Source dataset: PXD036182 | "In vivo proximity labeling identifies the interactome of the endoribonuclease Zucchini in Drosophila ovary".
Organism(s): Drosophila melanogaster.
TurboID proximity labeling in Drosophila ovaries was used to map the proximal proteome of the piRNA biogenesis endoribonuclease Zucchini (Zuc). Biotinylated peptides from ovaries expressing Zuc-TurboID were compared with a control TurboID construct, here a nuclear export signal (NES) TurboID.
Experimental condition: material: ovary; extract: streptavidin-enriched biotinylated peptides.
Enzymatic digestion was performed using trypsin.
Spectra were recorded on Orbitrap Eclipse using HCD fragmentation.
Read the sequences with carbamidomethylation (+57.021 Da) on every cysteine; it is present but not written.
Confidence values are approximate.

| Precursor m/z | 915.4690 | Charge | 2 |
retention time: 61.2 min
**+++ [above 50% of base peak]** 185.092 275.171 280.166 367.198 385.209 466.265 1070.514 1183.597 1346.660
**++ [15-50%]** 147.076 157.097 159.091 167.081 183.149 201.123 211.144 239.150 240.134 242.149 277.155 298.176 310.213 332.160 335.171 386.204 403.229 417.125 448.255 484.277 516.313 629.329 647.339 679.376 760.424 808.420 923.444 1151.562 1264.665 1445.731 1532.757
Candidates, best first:
1. PSLSVYLFDEYLQKQ - high
Theoretical neutral mass: 1828.9247 Da; Precursor mass error: -0.7 ppm; Protein: Ferritin light chain (Fer2LCH, Q9VA83); Position in protein: 213-227; Species: Drosophila melanogaster; Neutral mass: 1828.923 Da; Cleavage: one end was not made by the enzyme
Fragment matches: y1 (147.076), y2 (275.171), y3 (403.229), y4 (516.313), y5 (679.376), y6 (808.420), y7 (923.444), y8 (1070.514), y9 (1183.597), y10 (1346.660), y11 (1445.731), y12 (1532.757), b2 (185.092), b3 (298.176), b4 (385.209), b5 (484.277), b6 (647.339), b7 (760.424), b10 (1151.562), y3-NH3 (386.204), b2-H2O (167.081), b3-H2O (280.166), b4-H2O (367.198), b5-H2O (466.265), b6-H2O (629.329), a2 (157.097), int(SL) (201.123), int(LQ) (242.149), int(YL) (277.155)